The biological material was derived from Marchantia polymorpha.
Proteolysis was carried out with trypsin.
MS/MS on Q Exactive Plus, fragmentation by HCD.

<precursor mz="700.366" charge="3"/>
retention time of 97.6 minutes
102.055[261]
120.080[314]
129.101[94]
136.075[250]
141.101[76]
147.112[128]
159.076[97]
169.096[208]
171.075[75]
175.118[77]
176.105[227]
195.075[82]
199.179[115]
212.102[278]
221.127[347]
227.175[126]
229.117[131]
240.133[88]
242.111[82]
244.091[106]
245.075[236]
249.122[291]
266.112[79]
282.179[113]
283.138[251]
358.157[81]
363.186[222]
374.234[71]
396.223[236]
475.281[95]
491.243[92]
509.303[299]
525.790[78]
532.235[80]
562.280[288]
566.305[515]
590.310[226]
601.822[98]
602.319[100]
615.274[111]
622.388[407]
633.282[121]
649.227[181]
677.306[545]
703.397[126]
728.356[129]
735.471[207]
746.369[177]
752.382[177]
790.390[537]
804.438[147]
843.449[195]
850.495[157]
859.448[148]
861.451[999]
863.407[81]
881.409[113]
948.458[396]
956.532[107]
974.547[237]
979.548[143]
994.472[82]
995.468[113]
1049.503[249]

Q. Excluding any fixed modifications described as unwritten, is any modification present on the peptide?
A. No, none.

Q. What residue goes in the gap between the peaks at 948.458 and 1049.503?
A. Here the gap is 101.045, a match for threonine (T) with its residue mass of 101.048.

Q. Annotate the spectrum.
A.
- y1 +K, 147.11
- y3 +SE, 363.19
- y4 +Q, 491.24
- y5 +A, 562.28
- y6 +D, 677.31
- y7 +L, 790.39
- y9 +SA, 948.46
- y10 +T, 1049.50
- b2 +NP, 212.10
- b3 +A, 283.14
- b4 +I, 396.22
- b5 +L, 509.30
- b6 +L, 622.39
- b7 +L, 735.47
- b8 +D, 850.50
- b9 +E, 979.55
- y1-H2O, 129.10
- b2-NH3, 195.08
- b3-NH3, 266.11
- internal PAI, 282.18
- internal LDE, 358.16
- immonium E, 102.06

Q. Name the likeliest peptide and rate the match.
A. NPAILLLDEATSALDAQSEK [firm, 99%]

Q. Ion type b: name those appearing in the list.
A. b2, b3, b4, b5, b6, b7, b8 and b9.

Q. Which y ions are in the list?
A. y1, y3, y4, y5, y6, y7, y9 and y10.

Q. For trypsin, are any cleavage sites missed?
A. Missed cleavages: none.